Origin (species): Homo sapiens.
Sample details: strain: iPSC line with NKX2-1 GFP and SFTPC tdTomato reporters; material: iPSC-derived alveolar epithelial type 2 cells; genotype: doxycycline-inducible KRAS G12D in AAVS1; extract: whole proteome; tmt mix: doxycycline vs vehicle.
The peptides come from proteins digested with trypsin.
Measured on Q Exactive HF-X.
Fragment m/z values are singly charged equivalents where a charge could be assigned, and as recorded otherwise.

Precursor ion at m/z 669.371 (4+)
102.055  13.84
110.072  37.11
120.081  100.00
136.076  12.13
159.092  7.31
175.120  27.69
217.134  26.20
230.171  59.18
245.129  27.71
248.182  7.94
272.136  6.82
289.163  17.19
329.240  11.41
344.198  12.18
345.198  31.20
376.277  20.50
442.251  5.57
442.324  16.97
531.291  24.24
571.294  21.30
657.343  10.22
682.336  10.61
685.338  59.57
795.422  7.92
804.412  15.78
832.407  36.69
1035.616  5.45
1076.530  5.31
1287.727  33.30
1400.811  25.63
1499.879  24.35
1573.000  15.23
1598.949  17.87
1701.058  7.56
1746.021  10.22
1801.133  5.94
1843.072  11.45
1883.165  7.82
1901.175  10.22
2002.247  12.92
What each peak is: 120.081 is F immonium, 685.338 is b4, 230.171 is intact tag, 832.407 is b5, 1287.727 is y9, 345.198 is b1, 245.129 is internal-FP, 175.120 is y1, 217.134 is internal-FP-CO, 1400.811 is y10, 1499.879 is y11, 531.291 is y4, 571.294 is b3, 1598.949 is y12, 289.163 is y2, 804.412 is a5, 102.055 is E immonium, 344.198 is internal-PFV, 1843.072 is y14, 657.343 is a4, 1746.021 is y13, 272.136 is y2-NH3, 442.251 is b2, 1076.530 is b7
Top hit: (tmt)-DPENFPFVVLGNK(tmt)IDLENR
Match confidence: 0.99
PTMs: a TMT 6/10/11-plex tag on the N-terminus and a TMT 6/10/11-plex tag on K13 | Calculated monoisotopic mass: 2673.4532 Da | Intensity explained: 76% | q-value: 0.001 | Protein: Ras-related protein Rab-7a (RAB7A, P51149) | Location: 114-132 | Taxon: Homo sapiens | Neutral mass: 2673.455 Da